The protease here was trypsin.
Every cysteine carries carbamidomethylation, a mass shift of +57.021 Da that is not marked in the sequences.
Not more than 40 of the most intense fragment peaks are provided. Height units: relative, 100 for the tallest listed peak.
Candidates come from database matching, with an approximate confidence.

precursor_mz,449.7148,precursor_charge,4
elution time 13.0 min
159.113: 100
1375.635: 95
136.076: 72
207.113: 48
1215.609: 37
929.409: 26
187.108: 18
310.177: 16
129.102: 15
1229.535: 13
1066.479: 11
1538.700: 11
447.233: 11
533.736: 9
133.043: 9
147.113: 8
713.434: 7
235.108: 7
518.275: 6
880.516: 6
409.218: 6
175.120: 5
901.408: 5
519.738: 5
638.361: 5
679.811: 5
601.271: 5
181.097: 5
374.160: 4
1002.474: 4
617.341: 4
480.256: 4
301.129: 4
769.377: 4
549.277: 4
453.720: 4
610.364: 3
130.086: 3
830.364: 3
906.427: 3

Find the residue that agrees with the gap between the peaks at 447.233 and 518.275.
The residue mass of alanine (A) is 71.037, which matches the gap of 71.042.

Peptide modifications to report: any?
Negative.

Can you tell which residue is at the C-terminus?
Lysine [K].

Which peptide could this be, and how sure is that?
SVAYCGRPCQVAHYK (very strong)

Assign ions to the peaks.
147.113 y1
310.177 y2
447.233 y3
518.275 y4
617.341 y5
1002.474 y8
1215.609 y10
1375.635 y11
1538.700 y12
187.108 b2
129.102 y1-H2O
130.086 y1-NH3
679.811 y11-NH3^2+
159.113 a2
207.113 internal AY-CO
235.108 internal AY
301.129 internal HY
374.160 internal CGR
133.043 immonium C(cam)
136.076 immonium Y

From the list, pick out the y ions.
y1, y2, y3, y4, y5, y8, y10, y11 and y12.

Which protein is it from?
Suppressor of anucleate metulae protein B (SMACR_06115, A0A8S9A2U7), residues 440 to 454.

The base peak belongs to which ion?
m/z 159.113 is labelled a2, which refers to the first 2 residues (SV), charge 1+, minus CO.

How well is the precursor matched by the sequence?
+0.4 ppm, based on a calculated m/z of 449.7146.